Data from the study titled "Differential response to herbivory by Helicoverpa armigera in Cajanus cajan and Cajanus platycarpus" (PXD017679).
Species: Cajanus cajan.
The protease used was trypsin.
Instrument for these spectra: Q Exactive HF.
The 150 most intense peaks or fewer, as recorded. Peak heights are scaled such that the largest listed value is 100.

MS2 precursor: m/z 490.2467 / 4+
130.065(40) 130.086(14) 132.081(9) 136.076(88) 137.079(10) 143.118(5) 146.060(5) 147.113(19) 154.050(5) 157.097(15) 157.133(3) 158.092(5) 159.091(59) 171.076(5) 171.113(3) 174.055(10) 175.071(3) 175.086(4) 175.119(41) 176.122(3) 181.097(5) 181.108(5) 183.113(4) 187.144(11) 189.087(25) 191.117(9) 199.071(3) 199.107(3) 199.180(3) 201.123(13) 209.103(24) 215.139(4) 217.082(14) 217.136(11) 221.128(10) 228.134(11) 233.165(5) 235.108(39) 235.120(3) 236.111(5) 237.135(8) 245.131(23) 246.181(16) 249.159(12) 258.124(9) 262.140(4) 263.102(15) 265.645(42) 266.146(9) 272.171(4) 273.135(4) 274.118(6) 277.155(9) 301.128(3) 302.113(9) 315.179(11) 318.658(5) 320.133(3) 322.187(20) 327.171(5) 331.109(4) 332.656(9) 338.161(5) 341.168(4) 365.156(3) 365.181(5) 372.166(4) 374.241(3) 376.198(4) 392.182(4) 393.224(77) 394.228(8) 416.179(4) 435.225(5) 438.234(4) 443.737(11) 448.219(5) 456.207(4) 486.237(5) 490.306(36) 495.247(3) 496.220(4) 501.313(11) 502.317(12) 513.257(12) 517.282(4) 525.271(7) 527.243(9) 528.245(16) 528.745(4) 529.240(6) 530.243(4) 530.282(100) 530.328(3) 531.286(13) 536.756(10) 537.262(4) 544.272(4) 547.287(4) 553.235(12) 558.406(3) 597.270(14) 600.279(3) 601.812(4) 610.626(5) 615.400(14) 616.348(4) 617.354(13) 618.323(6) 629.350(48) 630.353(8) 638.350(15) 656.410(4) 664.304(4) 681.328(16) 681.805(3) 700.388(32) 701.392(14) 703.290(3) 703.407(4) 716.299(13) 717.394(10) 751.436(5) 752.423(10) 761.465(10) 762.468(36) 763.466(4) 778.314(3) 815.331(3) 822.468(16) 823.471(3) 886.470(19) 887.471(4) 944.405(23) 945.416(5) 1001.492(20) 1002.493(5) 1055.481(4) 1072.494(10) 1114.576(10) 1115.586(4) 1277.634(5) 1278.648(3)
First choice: KSEQAHYLDWAVHAFR 99%
PTMs: none
Molecular formula: C90H128N26O24
Precursor mass error: -0.9 ppm
Share of listed intensity explained: 58%
From protein: 5-methyltetrahydropteroyltriglutamate--homocysteine S-methyltransferase (KK1_005306, A0A151U067)
Precursor neutral mass: 1956.958 Da
Order not fixed by the main ion series: S2-A5
Fragment annotation: 175.12 (y(1)), 322.19 (y(2)), 393.22 (y(3)), 530.28 (y(4)), 265.65 (y(4)²⁺), 629.35 (y(5)), 315.18 (y(5)²⁺), 700.39 (y(6)), 886.47 (y(7)), 443.74 (y(7)²⁺), 1001.49 (y(8)), 1114.58 (y(9)), 1277.63 (y(10)), 610.63 (y(15)³⁺), 544.27 (b(5)), 681.33 (b(6)), 341.17 (b(6)²⁺), 1072.49 (b(9)), 536.76 (b(9)²⁺), 158.09 (y(1)-NH3), 376.20 (y(3)-NH3), 513.26 (y(4)-NH3), 435.23 (y(7)-NH3²⁺), 199.11 (b(2)-NH3), 456.21 (b(4)-NH3), 527.24 (b(5)-NH3), 664.30 (b(6)-NH3), 332.66 (b(6)-NH3²⁺), 1055.48 (b(9)-NH3), 528.25 (b(9)-NH3²⁺), 143.12 (int(AV-CO)), 171.11 (int(AV)), 181.11 (int(AH-CO)), 189.09 (int(SE-CO)), 199.07 (int(SE-H2O)), 209.10 (int(AH)), 217.08 (int(SE)), 237.14 (int(VH)), 249.16 (int(YL-CO)), 258.12 (int(WA)), 273.14 (int(HY-CO)), 274.12 (int(DW-CO)), 277.16 (int(YL)), 301.13 (int(HY)), 302.11 (int(DW)), 372.17 (int(AHY)), 392.18 (int(YLD)), 416.18 (int(SEQA)), 486.24 (int(LDWA)), 529.24 (int(HYLD)), 136.08 (imm(Y)), 159.09 (imm(W)), 137.08 (imm(Y) 13C), 176.12 (y(1) 13C), 266.15 (y(4)²⁺ 13C), 394.23 (y(3) 13C), 528.75 (b(9)-NH3²⁺ 13C), 530.24 (int(HYLD) 13C), 531.29 (y(4) 13C), 537.26 (b(9)²⁺ 13C), 630.35 (y(5) 13C), 701.39 (y(6) 13C), 887.47 (y(7) 13C), 1002.49 (y(8) 13C), 1115.59 (y(9) 13C), 1278.65 (y(10) 13C)